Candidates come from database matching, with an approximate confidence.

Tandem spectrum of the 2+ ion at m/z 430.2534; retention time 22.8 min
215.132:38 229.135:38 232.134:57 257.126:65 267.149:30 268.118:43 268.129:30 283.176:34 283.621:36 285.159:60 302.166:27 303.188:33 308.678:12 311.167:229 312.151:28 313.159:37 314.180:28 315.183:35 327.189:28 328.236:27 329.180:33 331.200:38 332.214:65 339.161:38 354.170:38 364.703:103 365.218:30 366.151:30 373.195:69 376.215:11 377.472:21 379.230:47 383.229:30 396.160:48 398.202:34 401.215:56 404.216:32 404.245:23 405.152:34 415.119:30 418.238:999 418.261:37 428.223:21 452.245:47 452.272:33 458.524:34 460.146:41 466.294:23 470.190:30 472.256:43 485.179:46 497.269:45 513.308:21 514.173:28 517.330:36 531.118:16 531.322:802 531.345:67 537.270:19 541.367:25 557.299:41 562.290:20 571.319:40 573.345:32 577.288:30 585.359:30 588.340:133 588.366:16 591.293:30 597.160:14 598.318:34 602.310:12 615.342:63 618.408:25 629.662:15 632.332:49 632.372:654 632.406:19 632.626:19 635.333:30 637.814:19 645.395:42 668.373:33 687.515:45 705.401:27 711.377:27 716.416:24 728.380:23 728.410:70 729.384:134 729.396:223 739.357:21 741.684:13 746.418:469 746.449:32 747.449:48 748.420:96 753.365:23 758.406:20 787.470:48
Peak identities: b3-H2O+ = 311.167, b3-NH3+ = 312.151, b3+ = 329.180, y6-H2O++ = 364.703, y3-NH3+ = 401.215, y3+ = 418.238, y4-H2O+ = 513.308, y4+ = 531.322, b5+ = 557.299, y5-NH3+ = 615.342, y5+ = 632.372, y6-H2O+ = 728.410, y6-NH3+ = 729.384, y6+ = 746.418
Ranking:
  LNTLDRK | 98%
Chemical formula: C36H66N12O12
Error: -0.1 ppm
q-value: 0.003
Source protein: 2-oxo-4-hydroxy-4-carboxy-5-ureidoimidazoline decarboxylase (CCNA_02689, A0A0H3CCU1)
Position in protein: 12-18
Observed mass: 858.492 Da
Peptide ends: one end was not made by the enzyme
Residues whose order the peaks leave open: R6-K7

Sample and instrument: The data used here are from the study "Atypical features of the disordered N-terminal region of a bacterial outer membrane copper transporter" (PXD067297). Species: Caulobacter vibrioides NA1000. Recorded for this sample: strain: NA1000; medium: PYE. Peptides were generated by digestion with trypsin. What were the spectra measured on? timsTOF Pro.